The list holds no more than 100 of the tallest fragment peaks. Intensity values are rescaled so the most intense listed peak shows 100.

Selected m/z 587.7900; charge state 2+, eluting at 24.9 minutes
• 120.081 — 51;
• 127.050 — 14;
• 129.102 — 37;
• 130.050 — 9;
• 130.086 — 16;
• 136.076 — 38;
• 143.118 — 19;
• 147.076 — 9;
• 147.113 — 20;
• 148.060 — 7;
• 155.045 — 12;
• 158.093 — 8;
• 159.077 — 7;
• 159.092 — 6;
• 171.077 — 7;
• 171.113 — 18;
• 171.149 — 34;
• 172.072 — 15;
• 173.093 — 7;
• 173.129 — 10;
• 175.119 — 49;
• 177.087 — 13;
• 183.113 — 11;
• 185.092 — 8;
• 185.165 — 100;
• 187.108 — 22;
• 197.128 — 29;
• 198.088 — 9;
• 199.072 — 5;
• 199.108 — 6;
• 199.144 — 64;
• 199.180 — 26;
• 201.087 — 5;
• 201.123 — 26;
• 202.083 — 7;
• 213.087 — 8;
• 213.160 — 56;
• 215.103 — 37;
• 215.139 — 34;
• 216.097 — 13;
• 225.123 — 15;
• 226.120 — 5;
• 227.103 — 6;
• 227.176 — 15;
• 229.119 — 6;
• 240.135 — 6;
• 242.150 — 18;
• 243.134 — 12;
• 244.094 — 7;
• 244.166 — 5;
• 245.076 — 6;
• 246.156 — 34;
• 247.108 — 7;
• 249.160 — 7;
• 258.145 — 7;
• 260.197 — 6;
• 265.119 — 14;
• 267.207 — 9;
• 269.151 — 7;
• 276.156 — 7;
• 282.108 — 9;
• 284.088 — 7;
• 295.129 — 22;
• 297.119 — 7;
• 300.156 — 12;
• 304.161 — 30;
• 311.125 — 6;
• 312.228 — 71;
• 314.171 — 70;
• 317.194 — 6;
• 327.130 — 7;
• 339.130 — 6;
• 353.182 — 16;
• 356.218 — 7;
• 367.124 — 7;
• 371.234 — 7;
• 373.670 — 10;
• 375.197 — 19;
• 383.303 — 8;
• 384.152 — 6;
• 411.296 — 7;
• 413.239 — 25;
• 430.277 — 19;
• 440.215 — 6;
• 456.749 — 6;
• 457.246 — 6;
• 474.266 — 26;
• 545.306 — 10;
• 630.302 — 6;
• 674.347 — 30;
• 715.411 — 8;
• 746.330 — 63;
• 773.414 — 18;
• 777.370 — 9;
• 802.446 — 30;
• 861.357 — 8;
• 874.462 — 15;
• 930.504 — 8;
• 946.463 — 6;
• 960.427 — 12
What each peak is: 175.119 y1 +R, 246.156 y2 +A, 317.194 y3 +A, 430.277 y4 +I, 545.306 y5 +D, 674.347 y6 +E, 773.414 y7 +V, 874.462 y8 +T, 172.072 b2 +GN, 158.093 y1-NH3, 155.045 b2-NH3, 284.088 b3-NH3, 384.152 b4-H2O
Best match: GNETVEDIAAR
ID confidence: probable
Other candidates: none
Formula: C47H79N15O20
Precursor error: +2.4 ppm
Matched intensity: 13%
Bonds covered: 9 of 10
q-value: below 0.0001
Precursor neutral mass: 1173.565 Da
Peptide ends: one end was not made by the enzyme
Order not fixed by the main ion series: G1-N2

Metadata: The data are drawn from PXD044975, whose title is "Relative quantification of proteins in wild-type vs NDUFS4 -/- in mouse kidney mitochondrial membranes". The sample analysed here came from Mus musculus. Experimental condition: material: kidney mitochondrial membranes; genotype: wild type; health: healthy; time: age 4-5 weeks. Digestion was done with trypsin. Fragment spectra were generated by HCD and measured on Q Exactive HF.